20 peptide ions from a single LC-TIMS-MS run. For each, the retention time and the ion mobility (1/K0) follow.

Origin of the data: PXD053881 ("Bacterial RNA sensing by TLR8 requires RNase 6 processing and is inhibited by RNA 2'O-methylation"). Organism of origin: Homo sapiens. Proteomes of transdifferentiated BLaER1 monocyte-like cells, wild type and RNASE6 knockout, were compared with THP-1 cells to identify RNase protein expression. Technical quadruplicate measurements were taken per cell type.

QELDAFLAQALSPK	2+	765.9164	85.2	1.049
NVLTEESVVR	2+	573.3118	36.8	0.883
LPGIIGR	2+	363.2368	34.2	0.736
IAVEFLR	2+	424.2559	54.5	0.784
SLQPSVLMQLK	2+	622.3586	67.1	0.934
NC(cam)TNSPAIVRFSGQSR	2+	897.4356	13.2	1.106
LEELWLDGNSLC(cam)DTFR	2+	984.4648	84.5	1.140
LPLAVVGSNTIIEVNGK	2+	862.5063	74.7	1.150
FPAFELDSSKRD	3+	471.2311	48.9	0.769
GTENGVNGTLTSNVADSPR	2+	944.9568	33.8	1.161
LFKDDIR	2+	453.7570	17.0	0.823
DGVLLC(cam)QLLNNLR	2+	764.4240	91.0	1.034
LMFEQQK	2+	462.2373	23.1	0.799
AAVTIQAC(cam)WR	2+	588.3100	45.7	0.884
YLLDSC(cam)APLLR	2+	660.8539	70.2	0.959
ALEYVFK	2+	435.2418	44.6	0.773
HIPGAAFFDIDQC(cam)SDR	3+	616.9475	66.4	0.815
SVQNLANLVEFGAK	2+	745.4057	75.5	1.003
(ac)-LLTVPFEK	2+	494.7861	79.0	0.812
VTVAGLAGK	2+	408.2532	23.8	0.755